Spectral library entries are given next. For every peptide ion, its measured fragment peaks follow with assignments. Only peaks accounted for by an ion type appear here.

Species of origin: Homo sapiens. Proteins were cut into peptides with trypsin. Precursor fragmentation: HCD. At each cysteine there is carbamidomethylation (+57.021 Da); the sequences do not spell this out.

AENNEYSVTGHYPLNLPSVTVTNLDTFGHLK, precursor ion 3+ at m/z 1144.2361
266.150,0.173 <internal PSV-H2O>; 284.160,0.081 <internal PSV>; 558.216,0.227 <b5>; 702.393,0.314 <y6>; 806.420,0.177 <y15-NH3^2>
814.938,0.403 <y15^2>; 817.419,0.270 <y7>; 845.374,0.136 <b15^2>; 893.412,0.139 <b16-NH3^2>; 901.918,0.228 <b16^2>
930.493,0.147 <y8>; 1044.543,0.431 <y9>; 1134.571,0.188 <b21-H2O^2>; 1202.502,0.083 <b11>; 1244.669,0.453 <y11>
1262.654,0.175 <y23^2>; 1345.715,0.679 <y12>; 1365.577,0.248 <b12>; 1444.781,0.080 <y13>; 1531.807,0.191 <y14>
1575.714,0.083 <b14>; 1628.866,1.000 <y15>; 1689.750,0.079 <b15>; 1741.980,0.115 <y16>; 1802.824,0.533 <b16>
ID confidence: confident, 99%